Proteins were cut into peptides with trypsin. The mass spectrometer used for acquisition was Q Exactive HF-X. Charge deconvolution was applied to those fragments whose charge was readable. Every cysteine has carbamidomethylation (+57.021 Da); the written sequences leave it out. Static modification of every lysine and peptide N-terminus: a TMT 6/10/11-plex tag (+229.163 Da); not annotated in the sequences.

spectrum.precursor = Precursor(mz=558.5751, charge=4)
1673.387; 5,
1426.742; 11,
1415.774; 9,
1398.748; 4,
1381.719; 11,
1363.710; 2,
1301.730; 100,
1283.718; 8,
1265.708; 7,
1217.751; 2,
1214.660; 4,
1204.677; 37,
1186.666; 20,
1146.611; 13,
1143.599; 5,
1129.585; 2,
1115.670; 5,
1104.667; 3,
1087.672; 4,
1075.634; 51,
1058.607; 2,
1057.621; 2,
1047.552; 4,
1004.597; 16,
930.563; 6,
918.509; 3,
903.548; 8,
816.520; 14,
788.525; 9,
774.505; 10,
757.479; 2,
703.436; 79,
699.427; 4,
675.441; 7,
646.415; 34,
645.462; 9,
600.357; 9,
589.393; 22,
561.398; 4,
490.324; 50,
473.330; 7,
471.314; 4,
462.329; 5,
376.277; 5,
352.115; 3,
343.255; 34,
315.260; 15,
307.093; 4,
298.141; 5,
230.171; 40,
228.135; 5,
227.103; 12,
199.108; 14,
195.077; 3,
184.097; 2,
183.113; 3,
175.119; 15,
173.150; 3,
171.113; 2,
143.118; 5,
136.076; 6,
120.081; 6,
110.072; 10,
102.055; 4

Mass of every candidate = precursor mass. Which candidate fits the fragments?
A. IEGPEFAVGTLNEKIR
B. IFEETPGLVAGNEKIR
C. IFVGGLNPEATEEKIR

C
Number of matched b and y ions: 4 for A, 6 for B and 16 for C.

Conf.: very high, 99%
What each peak is: 175.119 = y1 +R | 645.462 = y3 +KI | 774.505 = y4 +E | 903.548 = y5 +E | 1004.597 = y6 +T | 1075.634 = y7 +A | 1204.677 = y8 +E | 1301.730 = y9 +P | 1415.774 = y10 +N | 343.255 = b1 +I | 490.324 = b2 +F | 589.393 = b3 +V | 646.415 = b4 +G | 703.436 = b5 +G | 816.520 = b6 +L | 930.563 = b7 +N | 757.479 = y4-NH3 | 1057.621 = y7-H2O | 1058.607 = y7-NH3 | 1186.666 = y8-H2O | 1283.718 = y9-H2O | 1398.748 = y10-NH3 | 315.260 = a1 | 462.329 = a2 | 561.398 = a3 | 675.441 = a5 | 788.525 = a6 | 143.118 = internal-GL-CO | 171.113 = internal-GL | 199.108 = internal-PE-CO | 227.103 = internal-PE | 228.135 = internal-LN | 298.141 = internal-PEA | 102.055 = imm. E | 120.081 = imm. F | 230.171 = whole tag